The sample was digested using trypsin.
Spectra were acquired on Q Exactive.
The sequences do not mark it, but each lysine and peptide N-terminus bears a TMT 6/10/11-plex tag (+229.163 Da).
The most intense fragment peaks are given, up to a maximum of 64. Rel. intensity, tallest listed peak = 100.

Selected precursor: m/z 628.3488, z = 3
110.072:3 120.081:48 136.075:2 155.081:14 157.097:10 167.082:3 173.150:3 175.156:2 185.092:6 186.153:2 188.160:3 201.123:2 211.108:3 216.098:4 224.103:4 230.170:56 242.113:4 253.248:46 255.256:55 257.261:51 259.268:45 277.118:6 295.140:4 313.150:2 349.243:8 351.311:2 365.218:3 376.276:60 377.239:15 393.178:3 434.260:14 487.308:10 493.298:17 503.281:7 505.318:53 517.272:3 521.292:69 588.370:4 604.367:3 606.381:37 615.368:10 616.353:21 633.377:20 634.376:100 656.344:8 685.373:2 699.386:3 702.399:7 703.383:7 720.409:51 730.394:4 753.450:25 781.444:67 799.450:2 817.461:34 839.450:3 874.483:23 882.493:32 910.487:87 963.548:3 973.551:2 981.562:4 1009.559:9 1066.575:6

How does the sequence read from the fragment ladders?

With m/z 628.3488 and charge 3+, the precursor has a neutral mass of 1882.025 Da.

The y ions, taken from the C-terminus, build up from water plus a proton (19.018):
y1 376.276: +357.258 = K(+229.16)
y2 505.318: +129.042 = E
y3 633.377: +128.059 = Q
y4 720.409: +87.032 = S
y5 817.461: +97.052 = P
y6 874.483: +57.022 = G
y7 973.551: +99.068 = V
The last y ion falls 909.48 short of MH+, which corresponds to a gap (residues unknown)

Stepping through the b ions from the N-terminus, beginning from a proton (1.007):
b1 377.239: +376.232 = F with the terminal +229.16
b2 434.260: +57.021 = G
b3 521.292: +87.032 = S
b4 634.376: +113.084 = L/I
b5 781.444: +147.068 = F
b6 910.487: +129.043 = E
b7 1009.559: +99.072 = V
b8 1066.575: +57.016 = G

The match is the peptide FGSLFEVGPSQEK. Its calculated mass is 1882.024 Da. The ladders do not distinguish L from I.

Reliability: 0.99
Peaks accounted for:
y1 376.276
y2 505.318
y3 633.377
y4 720.409
y5 817.461
y6 874.483
y7 973.551
b1 377.239
b2 434.260
b3 521.292
b4 634.376
b5 781.444
b6 910.487
b7 1009.559
b8 1066.575
y2-H2O 487.308
y3-H2O 615.368
y3-NH3 616.353
y4-H2O 702.399
y4-NH3 703.383
y5-H2O 799.450
b3-H2O 503.281
a1 349.243
a3 493.298
a4 606.381
a5 753.450
a6 882.493
a7 981.562
GP internal 155.081
VG internal 157.097
PS-H2O internal 167.082
PS internal 185.092
SL internal 201.123
SQ internal 216.098
GPS-H2O internal 224.103
GPS internal 242.113
FE internal 277.118
PSQ-H2O internal 295.140
PSQ internal 313.150
imm(F) 120.081
intact tag 230.170